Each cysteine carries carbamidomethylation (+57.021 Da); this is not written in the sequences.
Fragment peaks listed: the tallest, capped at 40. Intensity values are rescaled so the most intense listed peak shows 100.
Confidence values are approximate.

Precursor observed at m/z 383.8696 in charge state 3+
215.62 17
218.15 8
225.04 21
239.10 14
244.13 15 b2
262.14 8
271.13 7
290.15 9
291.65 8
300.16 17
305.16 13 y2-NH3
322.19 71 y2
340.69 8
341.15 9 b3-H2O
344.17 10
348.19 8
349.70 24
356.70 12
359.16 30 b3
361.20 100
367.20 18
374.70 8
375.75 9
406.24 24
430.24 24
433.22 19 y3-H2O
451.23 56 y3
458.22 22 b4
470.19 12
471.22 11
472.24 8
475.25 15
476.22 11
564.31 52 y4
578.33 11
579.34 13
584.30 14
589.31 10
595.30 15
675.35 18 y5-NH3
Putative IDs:
* N(deam)KDVQLEFR | 0.98
Chemical formula: C50H80N14O17; Calculated monoisotopic mass: 1148.5826 Da; Explained intensity: 39%; Bond coverage: 6 of 8; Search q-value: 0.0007; Organism: Galleria mellonella; Measured neutral mass: 1148.587 Da

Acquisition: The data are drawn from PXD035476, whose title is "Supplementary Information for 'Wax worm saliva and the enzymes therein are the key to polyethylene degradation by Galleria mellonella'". In terms of species, the sample is from Galleria mellonella. Experimental condition: material: saliva; time: larva; medium: beeswax. Protease: trypsin. The data come from Q Exactive HF.